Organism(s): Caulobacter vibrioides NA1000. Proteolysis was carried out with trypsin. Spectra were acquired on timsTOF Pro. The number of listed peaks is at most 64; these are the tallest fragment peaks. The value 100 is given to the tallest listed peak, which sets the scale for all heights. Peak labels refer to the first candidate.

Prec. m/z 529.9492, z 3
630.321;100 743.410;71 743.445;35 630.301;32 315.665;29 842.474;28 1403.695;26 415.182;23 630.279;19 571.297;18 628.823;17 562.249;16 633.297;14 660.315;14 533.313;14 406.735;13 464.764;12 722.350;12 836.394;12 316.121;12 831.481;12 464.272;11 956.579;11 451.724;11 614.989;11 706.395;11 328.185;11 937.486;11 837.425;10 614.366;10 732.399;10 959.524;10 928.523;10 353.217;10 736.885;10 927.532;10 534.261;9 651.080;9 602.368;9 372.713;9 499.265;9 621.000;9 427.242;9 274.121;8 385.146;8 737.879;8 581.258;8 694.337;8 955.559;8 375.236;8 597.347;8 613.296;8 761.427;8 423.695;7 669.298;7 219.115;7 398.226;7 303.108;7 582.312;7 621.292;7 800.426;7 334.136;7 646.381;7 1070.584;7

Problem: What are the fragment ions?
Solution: y(5) 630.321 | y(5) 2+ 315.665 | y(6) +I 743.410 | y(7) +V 842.474 | y(8) +L 955.559 | y(9) +D 1070.584 | y(11) 2+ +DA 628.823 | y(13) 2+ +AF 737.879 | b(6) 633.297 | y(5)-NH3 613.296 | internal-DLV 328.185 | internal-DADL 415.182

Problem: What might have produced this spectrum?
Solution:
- LAFDADLVIPDKDR 99%

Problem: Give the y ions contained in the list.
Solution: y5, y6, y7, y8, y9, y11 and y13.